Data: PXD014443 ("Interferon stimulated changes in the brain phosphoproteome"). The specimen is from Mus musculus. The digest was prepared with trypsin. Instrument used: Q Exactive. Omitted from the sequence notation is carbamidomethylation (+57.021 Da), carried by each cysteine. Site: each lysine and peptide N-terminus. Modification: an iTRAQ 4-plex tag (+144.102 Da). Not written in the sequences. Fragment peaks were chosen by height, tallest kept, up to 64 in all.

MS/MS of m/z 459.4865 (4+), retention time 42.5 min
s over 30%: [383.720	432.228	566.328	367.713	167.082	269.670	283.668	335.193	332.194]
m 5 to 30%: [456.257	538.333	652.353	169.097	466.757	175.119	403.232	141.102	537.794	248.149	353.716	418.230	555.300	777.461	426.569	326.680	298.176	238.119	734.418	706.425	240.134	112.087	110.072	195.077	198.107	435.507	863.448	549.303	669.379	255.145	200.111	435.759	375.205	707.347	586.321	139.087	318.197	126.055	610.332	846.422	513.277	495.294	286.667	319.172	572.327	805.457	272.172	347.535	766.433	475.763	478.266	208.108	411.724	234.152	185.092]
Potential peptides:
#1 RHGAPAAPS[+79.9663]PPPRGSR	99%
Modified residues: phosphorylation on S9
Bonds covered: 10 of 15
Taxon: Mus musculus
Neutral mass: 1833.917 Da
Identified fragments: 110.07 imm(H); 112.09 imm(R-17); 141.10 int(AP-28); 169.10 int(AP); 175.12 y_1; 240.13 int(APA); 248.15 b_3(2+); 283.67 b_4(2+); 286.67 y_5(2+); 319.17 y_3; 326.68 y_6-17(2+); 332.19 b_5(2+); 335.19 y_6(2+); 367.71 b_6(2+); 375.21 y_7-17(2+); 383.72 y_7(2+); 403.23 b_7(2+); 418.23 y_8-98(2+); 466.76 y_9-98(2+); 478.27 b_3-17; 495.29 b_3; 537.79 y_11-98(2+); 538.33 a_4; 549.30 b_4-17; 555.30 y_5-17; 566.33 b_4; 572.33 y_5; 586.32 y_12-98(2+); 652.35 y_6-17; 669.38 y_6; 706.43 a_6; 734.42 b_6; 766.43 y_7; 777.46 a_7; 805.46 b_7